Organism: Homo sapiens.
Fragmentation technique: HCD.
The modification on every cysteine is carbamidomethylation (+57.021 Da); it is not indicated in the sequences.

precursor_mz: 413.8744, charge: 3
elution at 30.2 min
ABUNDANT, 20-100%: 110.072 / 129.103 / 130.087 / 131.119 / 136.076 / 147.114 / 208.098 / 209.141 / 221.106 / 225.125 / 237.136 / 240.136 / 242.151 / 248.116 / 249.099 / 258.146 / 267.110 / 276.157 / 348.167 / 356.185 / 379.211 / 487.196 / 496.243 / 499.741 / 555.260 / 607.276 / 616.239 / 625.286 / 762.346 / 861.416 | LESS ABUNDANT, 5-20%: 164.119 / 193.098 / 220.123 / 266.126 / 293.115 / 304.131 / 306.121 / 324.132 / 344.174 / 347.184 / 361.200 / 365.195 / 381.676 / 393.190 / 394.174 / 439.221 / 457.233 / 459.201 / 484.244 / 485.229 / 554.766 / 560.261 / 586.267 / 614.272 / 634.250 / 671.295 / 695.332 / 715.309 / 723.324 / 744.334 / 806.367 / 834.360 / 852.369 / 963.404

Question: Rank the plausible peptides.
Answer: LQHVHEGYEK
Conf.: strong, 90%

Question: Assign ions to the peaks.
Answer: 110.072 imm(H), 129.103 y1-H2O, 130.087 y1-NH3, 136.076 imm(Y), 147.114 y1, 209.141 int HV-CO, 225.125 b2-NH3, 237.136 int HV, 242.151 b2, 249.099 int HE-H2O, 258.146 y2-H2O, 266.126 int QH, 267.110 int HE, 276.157 y2, 293.115 int YE, 306.121 int HEG-H2O, 324.132 int HEG, 361.200 b3-H2O, 365.195 int QHV, 379.211 b3, 381.676 y6²⁺, 439.221 y3, 487.196 int HEGY, 496.243 y4, 499.741 y8²⁺, 554.766 y9-H2O²⁺, 555.260 y9-NH3²⁺, 607.276 y5-H2O, 625.286 y5, 744.334 y6-H2O, 762.346 y6, 861.416 y7